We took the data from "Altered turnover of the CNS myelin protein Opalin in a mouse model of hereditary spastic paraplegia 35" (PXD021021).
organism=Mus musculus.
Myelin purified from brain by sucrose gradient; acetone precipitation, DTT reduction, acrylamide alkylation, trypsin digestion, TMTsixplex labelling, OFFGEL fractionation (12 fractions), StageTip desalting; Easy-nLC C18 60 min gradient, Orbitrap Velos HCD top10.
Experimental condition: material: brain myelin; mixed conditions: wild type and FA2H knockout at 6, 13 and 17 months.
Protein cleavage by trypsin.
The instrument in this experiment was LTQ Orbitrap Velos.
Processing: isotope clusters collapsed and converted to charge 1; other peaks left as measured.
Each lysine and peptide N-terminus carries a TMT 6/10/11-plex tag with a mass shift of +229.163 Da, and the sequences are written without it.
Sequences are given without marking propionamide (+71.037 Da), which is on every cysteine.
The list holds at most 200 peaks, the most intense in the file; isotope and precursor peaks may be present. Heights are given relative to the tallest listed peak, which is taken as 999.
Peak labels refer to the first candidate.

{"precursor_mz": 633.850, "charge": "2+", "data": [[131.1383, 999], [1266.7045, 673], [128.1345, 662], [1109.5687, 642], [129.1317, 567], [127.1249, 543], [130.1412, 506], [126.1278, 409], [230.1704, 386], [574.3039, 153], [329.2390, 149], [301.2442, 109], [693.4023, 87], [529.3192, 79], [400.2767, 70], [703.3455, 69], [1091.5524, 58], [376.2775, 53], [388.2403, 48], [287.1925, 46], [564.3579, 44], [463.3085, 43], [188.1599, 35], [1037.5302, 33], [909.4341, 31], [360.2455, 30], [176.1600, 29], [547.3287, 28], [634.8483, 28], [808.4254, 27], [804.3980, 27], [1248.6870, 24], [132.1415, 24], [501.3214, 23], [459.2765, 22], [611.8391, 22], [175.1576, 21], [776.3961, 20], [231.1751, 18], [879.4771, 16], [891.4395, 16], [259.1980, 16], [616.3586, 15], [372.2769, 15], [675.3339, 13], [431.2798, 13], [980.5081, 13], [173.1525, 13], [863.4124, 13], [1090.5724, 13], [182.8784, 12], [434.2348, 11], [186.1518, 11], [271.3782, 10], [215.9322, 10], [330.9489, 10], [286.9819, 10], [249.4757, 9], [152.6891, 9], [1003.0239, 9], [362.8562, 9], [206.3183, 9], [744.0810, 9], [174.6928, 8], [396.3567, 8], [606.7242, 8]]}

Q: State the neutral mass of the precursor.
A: The m/z less the proton mass (1.00728), all multiplied by 2, is 1265.685 Da.

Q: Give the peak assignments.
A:
y1 376.2775
y2 463.3085
y3 564.3579
y4 693.4023
y5 808.4254
y6 879.4771
y7 980.5081
b1 287.1925
b2 388.2403
b3 459.2765
b4 574.3039
b5 703.3455
b6 804.3980
b7 891.4395
y3-17 547.3287
a1 259.1980
a2 360.2455
a3 431.2798
a6 776.3961
prec 1266.7045
tag ion 230.1704
reporter 126.1278
reporter 127.1249
reporter 128.1345
reporter 129.1317
reporter 130.1412
reporter 131.1383
reporter M+1 132.1415
tag ion M+1 231.1751

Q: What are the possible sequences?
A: {"GTADETSK": "near certain, 99%"}